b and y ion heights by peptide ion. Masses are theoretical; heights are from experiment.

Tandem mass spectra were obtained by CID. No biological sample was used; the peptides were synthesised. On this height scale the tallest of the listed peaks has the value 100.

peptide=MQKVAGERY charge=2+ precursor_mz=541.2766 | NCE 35
[182.081,3.00] <y1>
[260.106,37.99] <b2>
[338.182,10.00] <y2>
[388.201,14.00] <b3>
[411.727,47.00] <y7^2>
[450.740,32.01] <b8^2>
[467.225,18.99] <y3>
[475.756,7.00] <y8^2>
[487.270,50.00] <b4>
[524.246,87.99] <y4>
[558.307,13.00] <b5>
[595.283,100.00] <y5>
[615.328,2.00] <b6>
[694.352,87.01] <y6>
[744.371,5.00] <b7>
[822.447,62.01] <y7>
[900.472,1.00] <b8>
[950.505,3.00] <y8>

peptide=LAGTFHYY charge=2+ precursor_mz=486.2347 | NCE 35
[182.081,7.00] <y1>
[185.128,30.00] <b2>
[242.150,3.00] <b3>
[315.140,1.00] <y4^2>
[343.198,5.00] <b4>
[345.145,5.00] <y2>
[394.174,3.00] <y6^2>
[395.698,8.00] <b7^2>
[429.693,3.00] <y7^2>
[627.325,4.00] <b6>
[629.272,15.00] <y4>
[730.320,4.00] <y5>
[787.341,100.00] <y6>
[790.388,9.00] <b7>
[858.378,15.00] <y7>

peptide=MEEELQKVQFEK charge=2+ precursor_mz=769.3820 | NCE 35
[261.090,13.00] <b2>
[276.155,7.00] <y2>
[389.727,1.00] <y6^2>
[390.133,14.00] <b3>
[423.224,33.01] <y3>
[510.298,7.00] <y8^2>
[519.176,17.00] <b4>
[551.282,39.99] <y4>
[558.274,2.00] <b9^2>
[574.819,16.00] <y9^2>
[631.808,5.00] <b10^2>
[632.260,25.00] <b5>
[639.340,100.00] <y10^2>
[650.351,52.00] <y5>
[696.329,1.00] <b11^2>
[703.862,24.00] <y11^2>
[760.318,52.00] <b6>
[778.446,42.99] <y6>
[888.413,18.99] <b7>
[906.504,52.00] <y7>
[987.482,50.00] <b8>
[1019.588,47.00] <y8>
[1115.540,36.01] <b9>
[1148.631,24.00] <y9>
[1262.609,17.00] <b10>
[1277.674,18.99] <y10>
[1391.651,23.00] <b11>
[1406.716,3.00] <y11>

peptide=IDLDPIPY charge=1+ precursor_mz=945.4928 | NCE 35
[279.134,5.00] <y2>
[457.229,8.00] <b4>
[489.271,8.00] <y4>
[554.282,12.00] <b5>
[604.298,2.00] <y5>
[667.366,100.00] <b6>
[717.382,1.00] <y6>
[764.419,5.00] <b7>

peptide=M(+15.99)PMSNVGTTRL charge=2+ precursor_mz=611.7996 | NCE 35
[245.095,13.05] <b2>
[288.203,2.90] <y2>
[376.136,13.05] <b3>
[389.251,7.24] <y3>
[424.235,1.45] <y8^2>
[463.168,4.35] <b4>
[489.755,2.90] <y9^2>
[490.298,10.14] <y4>
[538.282,18.84] <y10^2>
[546.252,100.00] <b10^2>
[547.320,75.34] <y5>
[577.211,5.80] <b5>
[646.388,15.94] <y6>
[676.279,11.60] <b6>
[733.301,1.45] <b7>
[760.431,15.94] <y7>
[847.463,52.20] <y8>
[978.504,20.29] <y9>
[1075.556,4.35] <y10>